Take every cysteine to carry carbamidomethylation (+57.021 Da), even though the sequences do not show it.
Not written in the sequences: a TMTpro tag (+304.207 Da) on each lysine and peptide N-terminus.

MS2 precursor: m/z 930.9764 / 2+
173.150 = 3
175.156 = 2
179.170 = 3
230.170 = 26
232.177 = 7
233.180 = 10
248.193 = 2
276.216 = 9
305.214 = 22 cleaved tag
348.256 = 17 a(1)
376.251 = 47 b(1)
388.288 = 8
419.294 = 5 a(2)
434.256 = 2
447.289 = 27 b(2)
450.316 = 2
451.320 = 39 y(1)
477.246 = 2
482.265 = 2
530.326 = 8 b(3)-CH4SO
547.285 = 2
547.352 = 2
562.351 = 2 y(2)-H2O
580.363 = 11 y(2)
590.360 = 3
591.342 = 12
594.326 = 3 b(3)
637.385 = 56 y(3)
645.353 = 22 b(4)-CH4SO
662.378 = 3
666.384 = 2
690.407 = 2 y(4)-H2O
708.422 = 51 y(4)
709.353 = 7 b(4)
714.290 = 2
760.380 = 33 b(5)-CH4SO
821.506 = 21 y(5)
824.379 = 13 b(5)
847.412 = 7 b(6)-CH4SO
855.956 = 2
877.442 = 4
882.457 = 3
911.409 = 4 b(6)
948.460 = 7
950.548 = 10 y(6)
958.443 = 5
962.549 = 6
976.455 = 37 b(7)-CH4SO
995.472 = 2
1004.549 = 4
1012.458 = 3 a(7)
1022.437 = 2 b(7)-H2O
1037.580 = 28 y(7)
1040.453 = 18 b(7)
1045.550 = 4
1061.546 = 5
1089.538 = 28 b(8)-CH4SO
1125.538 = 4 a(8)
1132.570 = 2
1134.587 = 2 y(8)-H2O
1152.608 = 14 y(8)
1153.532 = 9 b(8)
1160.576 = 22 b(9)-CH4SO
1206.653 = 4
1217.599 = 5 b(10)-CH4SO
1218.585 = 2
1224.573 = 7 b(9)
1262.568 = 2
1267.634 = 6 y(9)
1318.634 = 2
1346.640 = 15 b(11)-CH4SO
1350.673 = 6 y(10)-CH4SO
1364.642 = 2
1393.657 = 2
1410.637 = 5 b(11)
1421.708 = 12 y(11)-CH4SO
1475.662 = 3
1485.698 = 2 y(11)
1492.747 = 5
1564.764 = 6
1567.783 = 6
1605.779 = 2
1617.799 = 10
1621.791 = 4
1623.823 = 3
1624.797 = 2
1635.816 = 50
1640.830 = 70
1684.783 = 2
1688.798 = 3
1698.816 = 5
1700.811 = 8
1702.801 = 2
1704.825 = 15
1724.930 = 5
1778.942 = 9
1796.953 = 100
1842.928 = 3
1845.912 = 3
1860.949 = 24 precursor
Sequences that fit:
  AAM[Oxidation]DN[Deamidated]SEIAGEK | very strong, 99%
Mods: oxidation on M3 and deamidation on N5
Explained intensity: 58%
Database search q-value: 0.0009
Organism: Homo sapiens
Neutral mass: 1859.938 Da

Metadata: Material from Homo sapiens was analysed. The proteins underwent trypsin digestion. The mass spectrometer used for acquisition was Q Exactive HF-X. Fragment peaks have been charge-reduced to 1+ wherever their charge could be determined.